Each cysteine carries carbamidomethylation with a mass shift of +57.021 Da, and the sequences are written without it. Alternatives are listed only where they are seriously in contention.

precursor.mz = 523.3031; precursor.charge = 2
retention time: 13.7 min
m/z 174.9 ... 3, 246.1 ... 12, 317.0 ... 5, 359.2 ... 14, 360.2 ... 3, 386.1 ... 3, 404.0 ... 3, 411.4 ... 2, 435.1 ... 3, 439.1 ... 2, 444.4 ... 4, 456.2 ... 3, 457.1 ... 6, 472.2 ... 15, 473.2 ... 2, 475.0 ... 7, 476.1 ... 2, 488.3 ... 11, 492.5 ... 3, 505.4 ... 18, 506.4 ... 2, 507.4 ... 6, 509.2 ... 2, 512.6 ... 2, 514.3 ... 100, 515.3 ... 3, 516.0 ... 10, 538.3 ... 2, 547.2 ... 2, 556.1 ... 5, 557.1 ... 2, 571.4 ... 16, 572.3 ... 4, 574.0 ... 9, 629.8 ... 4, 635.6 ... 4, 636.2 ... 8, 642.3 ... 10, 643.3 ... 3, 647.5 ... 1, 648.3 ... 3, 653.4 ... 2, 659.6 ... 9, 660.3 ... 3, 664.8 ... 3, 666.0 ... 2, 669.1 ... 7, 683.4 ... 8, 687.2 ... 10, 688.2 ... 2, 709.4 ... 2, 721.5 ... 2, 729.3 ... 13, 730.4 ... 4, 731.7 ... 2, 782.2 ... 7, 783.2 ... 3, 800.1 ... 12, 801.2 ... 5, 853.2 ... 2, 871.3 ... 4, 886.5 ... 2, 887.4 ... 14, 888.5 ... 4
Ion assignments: parent-H2O 2+ (514.3) | y5 (571.4) | y4 (472.2) | y3 (359.2) | y9 (887.4) | y7 (729.3) | y2 (246.1) | b8 (687.2) | y6 (642.3) | b7 (574.0) | b6 (475.0) | b6-H2O (457.1) | b7-H2O (556.1) | b4 (317.0) | y9 isotope (888.5) | y5 isotope (572.3) | y7 isotope (730.4) | b10 (871.3) | b5 (404.0) | y1 (174.9) | b5-H2O (386.1) | y3 isotope (360.2) | y6 isotope (643.3) | y4 isotope (473.2) | b6 isotope (476.1) | b8 isotope (688.2) | b7-H2O isotope (557.1)
Rank 1: SAGTSAVLLAR (0.99)
Elemental formula: C44H80N14O15
Precursor error: -1.1 ppm
Matched intensity: 63%

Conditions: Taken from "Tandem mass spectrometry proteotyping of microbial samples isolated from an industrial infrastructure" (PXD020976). Protease used: trypsin. Spectra from LTQ Orbitrap. Fragments were measured at unit resolution, so match them within 0.5 m/z.